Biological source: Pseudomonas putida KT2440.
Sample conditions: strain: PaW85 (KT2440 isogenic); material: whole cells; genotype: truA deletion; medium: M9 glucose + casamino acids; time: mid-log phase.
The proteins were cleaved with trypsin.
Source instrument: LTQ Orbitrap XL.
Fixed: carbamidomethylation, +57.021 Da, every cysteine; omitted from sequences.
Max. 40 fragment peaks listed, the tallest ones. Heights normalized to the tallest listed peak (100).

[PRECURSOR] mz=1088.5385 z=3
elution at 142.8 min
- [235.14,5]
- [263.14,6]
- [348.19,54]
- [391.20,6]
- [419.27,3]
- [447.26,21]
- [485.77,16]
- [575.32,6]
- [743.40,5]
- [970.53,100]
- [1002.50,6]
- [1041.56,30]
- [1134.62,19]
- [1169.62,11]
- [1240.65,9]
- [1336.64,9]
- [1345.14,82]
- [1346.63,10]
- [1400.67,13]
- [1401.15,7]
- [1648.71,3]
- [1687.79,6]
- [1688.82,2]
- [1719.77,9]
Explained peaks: 235.14 internal YV-CO | 263.14 internal YV | 348.19 b3 | 447.26 b4 | 485.77 y9(2+) | 575.32 b5 | 970.53 y9 | 1041.56 y10 | 1169.62 y11 | 1240.65 y12 | 1336.64 y26-NH3(2+) | 1345.14 y26(2+) | 1400.67 y27-NH3(2+) | 1687.79 y16
Matches:
* AIYVQPGGGYDKVEVGTCEAQAPQAGEITVR	probable
Mods: only the fixed ones | Molecular formula: C141H223N39O48S | Explained intensity: 84% | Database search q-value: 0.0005